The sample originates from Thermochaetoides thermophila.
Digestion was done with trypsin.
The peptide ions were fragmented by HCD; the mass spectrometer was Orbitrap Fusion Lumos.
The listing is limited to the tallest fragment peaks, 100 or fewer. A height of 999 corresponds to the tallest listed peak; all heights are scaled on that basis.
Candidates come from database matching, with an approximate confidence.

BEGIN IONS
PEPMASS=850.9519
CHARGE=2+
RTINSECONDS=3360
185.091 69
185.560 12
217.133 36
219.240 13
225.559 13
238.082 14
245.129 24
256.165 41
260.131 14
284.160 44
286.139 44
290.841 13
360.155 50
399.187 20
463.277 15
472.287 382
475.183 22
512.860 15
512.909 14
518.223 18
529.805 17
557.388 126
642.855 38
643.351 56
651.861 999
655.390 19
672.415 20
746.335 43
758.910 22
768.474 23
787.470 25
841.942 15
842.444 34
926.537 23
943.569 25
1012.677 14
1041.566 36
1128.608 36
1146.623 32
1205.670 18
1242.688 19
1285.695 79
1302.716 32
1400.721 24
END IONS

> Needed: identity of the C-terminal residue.
That is arginine (R).

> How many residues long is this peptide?
Peptide length = 15 residues.

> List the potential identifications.
1. (ac)-AAVDPFDSALDLLRR	99%

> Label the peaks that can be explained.
185.091 b2
217.133 internal-PF-CO
245.129 internal-PF
256.165 a3
284.160 b3
286.139 internal-AVD
360.155 internal-DPF
399.187 b4
463.277 y8-H2O++
472.287 y8++
475.183 internal-DPFD
518.223 internal-PFDSA
529.805 y9++
557.388 y4
642.855 y11-H2O++
643.351 y11-NH3++
651.861 y11++
655.390 y5-NH3
672.415 y5
758.910 y13++
768.474 y6-NH3
841.942 precursor-H2O++
842.444 precursor-NH3++
926.537 y8-NH3
943.569 y8
1041.566 y9-NH3
1205.670 y10
1285.695 y11-NH3
1302.716 y11
1400.721 y12-NH3

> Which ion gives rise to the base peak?
m/z 651.861 is assigned as y11++, that is, the last 11 residues (PFDSALDLLRR), charge 2+.

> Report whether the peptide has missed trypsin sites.
Missed sites: 1, after R14.